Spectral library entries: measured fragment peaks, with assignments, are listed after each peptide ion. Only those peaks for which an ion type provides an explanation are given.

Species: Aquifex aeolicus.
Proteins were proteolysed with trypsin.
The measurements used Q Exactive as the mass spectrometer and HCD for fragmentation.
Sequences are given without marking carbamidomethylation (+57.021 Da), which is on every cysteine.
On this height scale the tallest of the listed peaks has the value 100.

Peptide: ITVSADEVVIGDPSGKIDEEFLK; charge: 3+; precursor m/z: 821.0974
173.128 <53> <int. TV-CO>
187.144 <81> <a2>
197.128 <85> <b2-H2O>
201.122 <24> <int. TV>
213.160 <19> <int. VI>
215.139 <100> <b2>
229.118 <21> <int. EV>
260.199 <21> <y2>
296.196 <46> <b3-H2O>
344.145 <27> <int. DEV>
403.145 <31> <int. SADE>
631.835 <56> <y11²⁺>
717.855 <23> <y13²⁺>
774.405 <36> <y14²⁺>
823.937 <33> <y15²⁺>
824.437 <51> <y15²⁺ 13C>
873.478 <19> <y16²⁺>
937.989 <20> <y17²⁺>
995.506 <52> <y18²⁺>
1031.026 <21> <y19²⁺>
1031.522 <35> <y19²⁺ 13C>
1074.541 <73> <y20²⁺>
1124.069 <48> <y21²⁺>
1124.568 <85> <y21²⁺ 13C>
1262.664 <100> <y11>
1434.722 <71> <y13>
1547.800 <45> <y14>
Assignment confidence: 99%

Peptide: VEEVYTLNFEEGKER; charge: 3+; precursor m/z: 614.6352
175.119 <10> <y1>
187.144 <10> <int. TL-CO>
201.123 <100> <a2>
215.139 <4> <int. TL>
228.134 <5> <int. LN>
229.118 <81> <b2>
230.150 <5> <int. KE-CO>
235.143 <5> <int. VY-CO>
237.123 <10> <int. YT-CO>
247.108 <10> <int. YT-H2O>
258.144 <4> <int. KE>
259.091 <13> <int. EE>
263.138 <8> <int. VY>
265.118 <11> <int. YT>
304.161 <5> <y2>
329.185 <5> <int. TLN>
340.151 <6> <b3-H2O>
346.176 <5> <int. VYT-H2O>
358.161 <40> <b3>
364.185 <4> <int. VYT>
392.180 <5> <int. EVY>
489.278 <17> <y4>
493.230 <6> <int. EVYT>
496.232 <5> <y8-NH3²⁺>
504.741 <12> <y8²⁺>
561.283 <17> <y9²⁺>
603.297 <9> <y10-NH3²⁺>
611.807 <32> <y10²⁺>
618.322 <19> <y5>
684.828 <5> <y11-NH3²⁺>
685.333 <6> <y11-NH3²⁺ 13C>
693.338 <38> <y11²⁺>
742.875 <13> <y12²⁺>
747.361 <27> <y6>
807.391 <18> <y13²⁺>
871.916 <11> <y14²⁺>
894.430 <34> <y7>
991.449 <10> <y8-NH3>
1008.474 <65> <y8>
1104.527 <7> <y9-NH3>
1121.561 <31> <y9>
1205.589 <4> <y10-NH3>
1222.604 <33> <y10>
1385.673 <16> <y11>
Assignment confidence: 99%

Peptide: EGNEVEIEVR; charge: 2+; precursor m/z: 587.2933
159.076 <7> <a2>
169.060 <8> <b2-H2O>
172.071 <7> <int. GN>
175.119 <12> <y1>
215.139 <9> <int. EI-CO>
216.099 <8> <int. NE-CO>
243.136 <9> <int. EI>
244.093 <16> <int. NE>
257.160 <14> <y2-NH3>
274.187 <25> <y2>
283.104 <28> <b3-H2O>
301.115 <10> <b3>
403.229 <19> <y3>
412.144 <18> <b4-H2O>
430.155 <11> <b4>
516.315 <32> <y4>
627.341 <16> <y5-H2O>
645.357 <100> <y5>
744.425 <60> <y6>
873.470 <16> <y7>
Assignment confidence: 99%

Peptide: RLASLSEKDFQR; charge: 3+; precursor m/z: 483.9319
157.108 <4> <y1-H2O>
173.129 <4> <int. SL-CO>
175.119 <31> <y1>
189.086 <3> <int. SE-CO>
201.124 <5> <int. SL>
217.082 <4> <int. SE>
303.177 <8> <y2>
314.692 <4> <b6²⁺>
338.674 <11> <y5-NH3²⁺>
341.228 <5> <b3>
347.187 <27> <y5²⁺>
400.266 <3> <a4>
402.706 <10> <y6-H2O²⁺>
410.251 <11> <b4-H2O>
428.262 <45> <b4>
450.246 <51> <y3>
455.223 <15> <y7²⁺>
477.929 <29> <prec-H2O³⁺>
491.770 <7> <b9-H2O²⁺>
500.774 <26> <b9²⁺>
513.350 <26> <a5>
541.346 <40> <b5>
565.273 <100> <y4>
600.383 <6> <a6>
610.365 <19> <b6-H2O>
628.378 <34> <b6>
647.345 <5> <y11²⁺>
693.369 <37> <y5>
729.426 <30> <a7>
757.419 <52> <b7>
822.411 <20> <y6>
891.428 <3> <y7-H2O>
909.438 <23> <y7>
Assignment confidence: 99%